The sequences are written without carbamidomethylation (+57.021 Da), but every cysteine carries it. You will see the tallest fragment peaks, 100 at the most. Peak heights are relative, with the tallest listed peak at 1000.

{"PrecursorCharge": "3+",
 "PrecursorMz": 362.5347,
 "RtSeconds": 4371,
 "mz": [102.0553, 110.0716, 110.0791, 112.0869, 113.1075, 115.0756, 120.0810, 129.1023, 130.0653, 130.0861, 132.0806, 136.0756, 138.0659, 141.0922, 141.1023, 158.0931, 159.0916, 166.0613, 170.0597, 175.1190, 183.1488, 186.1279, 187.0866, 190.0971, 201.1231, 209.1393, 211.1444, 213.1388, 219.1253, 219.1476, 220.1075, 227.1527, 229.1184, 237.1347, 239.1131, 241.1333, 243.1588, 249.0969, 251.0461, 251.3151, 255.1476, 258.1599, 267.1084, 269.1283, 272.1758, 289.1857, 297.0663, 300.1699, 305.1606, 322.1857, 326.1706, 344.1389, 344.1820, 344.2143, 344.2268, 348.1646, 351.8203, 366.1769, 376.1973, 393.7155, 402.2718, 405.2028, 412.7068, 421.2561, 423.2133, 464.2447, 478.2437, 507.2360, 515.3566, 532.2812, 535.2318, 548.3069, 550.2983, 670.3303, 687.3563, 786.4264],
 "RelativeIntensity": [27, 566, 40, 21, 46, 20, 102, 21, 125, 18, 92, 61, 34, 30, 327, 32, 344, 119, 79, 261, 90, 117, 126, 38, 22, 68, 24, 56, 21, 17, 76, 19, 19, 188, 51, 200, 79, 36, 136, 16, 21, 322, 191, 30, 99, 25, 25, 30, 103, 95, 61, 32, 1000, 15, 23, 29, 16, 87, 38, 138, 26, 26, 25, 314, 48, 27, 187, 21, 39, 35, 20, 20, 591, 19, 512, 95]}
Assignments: 344.1820 y5^2, 550.2983 y4, 110.0716 H immonium, 687.3563 y5, 159.0916 W immonium, 421.2561 y3, 175.1190 y1, 267.1084 int HE, 237.1347 int VH, 478.2437 y7-NH3^2, 393.7155 y6^2, 305.1606 y2-NH3, 120.0810 F immonium, 272.1758 a2, 322.1857 y2, 786.4264 y6, 366.1769 int VHE, 209.1393 int VH-CO, 239.1131 int HE-CO, 423.2133 int WVH, 249.0969 int HE-H2O, 532.2812 y4-H2O, 158.0931 y1-NH3, 300.1699 b2, 348.1646 int VHE-H2O, 102.0553 E immonium, 201.1231 int EV-CO, 112.0869 R-NH3 immonium, 670.3303 y5-NH3, 229.1184 int EV
Match: LWVHEVFR - 98%
Elemental formula: C53H76N14O11; Mass error: +0.4 ppm; Explained intensity: 65%; Cleavages seen: 6 of 7; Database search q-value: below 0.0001; From protein: AAA+ ATPase domain-containing protein (CHLRE_16g685450v5, A0A2K3CUR8); Residues: 2378-2385; Stretches of unproven order: L1-W2

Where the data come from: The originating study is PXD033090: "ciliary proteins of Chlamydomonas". The biological material was derived from Chlamydomonas reinhardtii. Conditions of this sample: strain: 21gr (CC-1690, mt+); genotype: wild type; material: cilia. Enzyme used for proteolysis: trypsin. Mass spectrometer Q Exactive HF, fragmentation HCD.